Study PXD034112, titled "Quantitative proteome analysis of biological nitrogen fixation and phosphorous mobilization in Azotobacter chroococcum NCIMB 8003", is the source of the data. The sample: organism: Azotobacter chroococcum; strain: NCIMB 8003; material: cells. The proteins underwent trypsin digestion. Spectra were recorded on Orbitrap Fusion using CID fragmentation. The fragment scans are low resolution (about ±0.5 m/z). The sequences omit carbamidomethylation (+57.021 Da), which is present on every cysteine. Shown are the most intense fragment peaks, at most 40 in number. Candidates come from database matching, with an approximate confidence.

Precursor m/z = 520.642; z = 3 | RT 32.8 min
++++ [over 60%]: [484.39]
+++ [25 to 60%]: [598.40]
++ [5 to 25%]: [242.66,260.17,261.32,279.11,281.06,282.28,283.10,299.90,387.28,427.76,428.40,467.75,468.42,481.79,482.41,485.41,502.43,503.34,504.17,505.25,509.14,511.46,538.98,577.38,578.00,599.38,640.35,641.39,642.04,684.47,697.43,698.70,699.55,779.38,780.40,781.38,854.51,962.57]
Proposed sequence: YDKIKGSAVNPVLR
Match probability: 99%
Formula: C70H118N20O20 | Calculated monoisotopic mass: 1558.8831 Da | Cleavages seen: 7 of 13 | Order not shown by the fragments: Y1-D2, I4-G6, S7-A8, V12-R14
Ion assignments: y_4^2 242.66; b_2 279.11; y_5^2 299.90; y_3 387.28; y_8^2 428.40; b_9^2 481.79; y_4 484.39; y_4 M+1 485.41; b_4-H2O 502.43; b_10^2 538.98; y_11^2 577.38; y_5 598.40; y_5 M+1 599.38; y_12^2 641.39; b_13-H2O^2 684.47; y_6 697.43; b_9 962.57